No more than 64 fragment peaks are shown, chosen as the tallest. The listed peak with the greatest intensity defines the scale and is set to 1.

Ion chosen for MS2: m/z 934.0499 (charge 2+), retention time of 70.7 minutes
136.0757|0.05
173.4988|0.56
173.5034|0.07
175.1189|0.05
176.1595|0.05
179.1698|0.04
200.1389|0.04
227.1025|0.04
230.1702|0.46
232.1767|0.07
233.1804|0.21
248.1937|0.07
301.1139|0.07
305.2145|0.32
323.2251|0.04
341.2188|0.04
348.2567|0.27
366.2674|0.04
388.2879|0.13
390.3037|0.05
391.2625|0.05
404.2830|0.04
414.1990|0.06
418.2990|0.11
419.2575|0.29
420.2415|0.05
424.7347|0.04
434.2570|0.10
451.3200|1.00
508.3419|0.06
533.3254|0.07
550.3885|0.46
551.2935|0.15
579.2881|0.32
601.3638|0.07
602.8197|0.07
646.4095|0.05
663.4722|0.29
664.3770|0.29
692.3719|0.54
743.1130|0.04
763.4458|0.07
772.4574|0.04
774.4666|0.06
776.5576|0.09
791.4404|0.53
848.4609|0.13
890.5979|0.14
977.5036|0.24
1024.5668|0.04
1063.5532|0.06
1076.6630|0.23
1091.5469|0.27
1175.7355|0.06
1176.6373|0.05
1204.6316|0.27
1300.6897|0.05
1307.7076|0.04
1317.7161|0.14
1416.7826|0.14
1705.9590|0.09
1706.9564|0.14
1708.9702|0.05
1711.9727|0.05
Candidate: [TMTpro]-NC[Carbamidomethyl]LVGENLLVK[TMTpro]
How sure: 99%
PTMs: a TMTpro tag on the N-terminus, carbamidomethylation on C2 and a TMTpro tag on K11
Chemical formula: C70[13C]14H145N17[15N]4O23S
Error: -2.2 ppm
Intensity explained: 65%
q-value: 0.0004
Order not fixed by the main ion series: none
Annotated peaks: 301.11: int. GEN, 305.21: cleaved tag, 341.22: int. NLL, 391.26: a1+, 414.20: int. GENL, 419.26: b1+, 451.32: y1+, 550.39: y2+, 551.29: a2+, 579.29: b2+, 663.47: y3+, 664.38: a3+, 692.37: b3+, 763.45: a4+, 776.56: y4+, 791.44: b4+, 848.46: b5+, 890.60: y5+, 977.50: b6+, 1063.55: a7+, 1076.66: y7+, 1091.55: b7+, 1175.74: y8+, 1176.64: a8+, 1204.63: b8+, 1300.69: b9-NH3+, 1317.72: b9+, 1416.78: b10+

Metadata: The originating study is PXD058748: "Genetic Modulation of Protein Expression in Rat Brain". organism=Rattus norvegicus. Sample details: material: whole brain. The digestion used trypsin. These are HCD spectra acquired on Orbitrap Fusion.